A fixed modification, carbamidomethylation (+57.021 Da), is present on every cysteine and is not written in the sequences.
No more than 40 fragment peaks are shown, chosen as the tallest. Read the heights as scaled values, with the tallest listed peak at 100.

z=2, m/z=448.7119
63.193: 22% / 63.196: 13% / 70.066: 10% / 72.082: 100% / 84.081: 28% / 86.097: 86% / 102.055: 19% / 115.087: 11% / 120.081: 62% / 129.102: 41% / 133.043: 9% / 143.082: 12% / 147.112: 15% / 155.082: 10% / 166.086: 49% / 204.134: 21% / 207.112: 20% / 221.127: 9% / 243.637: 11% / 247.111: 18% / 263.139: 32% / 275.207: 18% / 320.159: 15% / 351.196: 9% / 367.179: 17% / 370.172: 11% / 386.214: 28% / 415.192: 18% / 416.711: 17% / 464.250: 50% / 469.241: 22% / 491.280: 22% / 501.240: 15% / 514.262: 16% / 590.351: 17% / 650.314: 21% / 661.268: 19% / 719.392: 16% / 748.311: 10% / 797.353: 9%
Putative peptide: VM[+15.9949]ADPYGK (99%)
PTMs: oxidation on M2
Elemental formula: C39H61N9O13S
Theoretical neutral mass: 895.4110 Da
Mass error: -1.9 ppm
Cleavages seen: 5 of 7
Neutral mass: 895.409 Da
Residues the ladder does not order: A3-D4, P5-Y6
Annotated peaks:
63.193: 22% <?> / 63.196: 13% <?> / 70.066: 10% <imm. P> / 72.082: 100% <imm. V> / 84.081: 28% <imm. K-NH3> / 86.097: 86% <?> / 102.055: 19% <?> / 115.087: 11% <?> / 120.081: 62% <?> / 129.102: 41% <y1-H2O+> / 133.043: 9% <?> / 143.082: 12% <?> / 147.112: 15% <y1+> / 155.082: 10% <?> / 166.086: 49% <?> / 204.134: 21% <y2+> / 207.112: 20% <?> / 221.127: 9% <?> / 243.637: 11% <?> / 247.111: 18% <b2+> / 263.139: 32% <?> / 275.207: 18% <?> / 320.159: 15% <?> / 351.196: 9% <?> / 367.179: 17% <?> / 370.172: 11% <?> / 386.214: 28% <?> / 415.192: 18% <?> / 416.711: 17% <precursor-CH4SO++> / 464.250: 50% <y4+> / 469.241: 22% <?> / 491.280: 22% <?> / 501.240: 15% <?> / 514.262: 16% <?> / 590.351: 17% <?> / 650.314: 21% <y6+> / 661.268: 19% <?> / 719.392: 16% <?> / 748.311: 10% <?> / 797.353: 9% <y7+>

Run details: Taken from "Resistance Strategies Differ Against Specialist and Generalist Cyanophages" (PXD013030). The sample: organism: Synechococcus; treatment: cyanophage infection. Protease for the digest: trypsin. Peptides were fragmented with HCD and the spectra were recorded on Q Exactive.